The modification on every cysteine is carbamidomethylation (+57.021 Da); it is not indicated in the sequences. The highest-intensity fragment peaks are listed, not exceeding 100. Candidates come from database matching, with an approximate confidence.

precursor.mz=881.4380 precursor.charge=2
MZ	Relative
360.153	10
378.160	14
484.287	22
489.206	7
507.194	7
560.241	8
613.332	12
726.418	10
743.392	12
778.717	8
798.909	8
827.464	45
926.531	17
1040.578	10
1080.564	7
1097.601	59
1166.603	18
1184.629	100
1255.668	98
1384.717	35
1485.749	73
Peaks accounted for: y11 at 1184.63 | y12 at 1255.67 | y14 at 1485.75 | y10 at 1097.60 | y7 at 827.46 | y13 at 1384.72 | y4 at 484.29 | y8 at 926.53 | y14^2 at 743.39 | y5 at 613.33 | y9 at 1040.58 | b3-H2O at 360.15 | y6 at 726.42 | y15-H2O^2 at 798.91 | b5-H2O at 560.24 | y10-NH3 at 1080.56 | b4-H2O at 489.21
Sequence: FETEASGNVTLETVHK, probability 99%
Mods: none
Chemical formula: C76H120N20O28
Intensity explained: 92%
Neutral mass: 1760.861 Da
Stretches of unproven order: F1-E2, T13-K16

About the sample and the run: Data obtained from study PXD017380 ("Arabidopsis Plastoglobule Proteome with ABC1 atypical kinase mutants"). Sample from Arabidopsis thaliana. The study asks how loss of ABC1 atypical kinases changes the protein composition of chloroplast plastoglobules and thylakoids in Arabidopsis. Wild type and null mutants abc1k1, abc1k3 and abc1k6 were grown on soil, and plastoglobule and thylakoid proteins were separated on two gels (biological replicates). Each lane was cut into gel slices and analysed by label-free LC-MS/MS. Enzyme used for proteolysis: trypsin. The spectra were recorded on Q Exactive.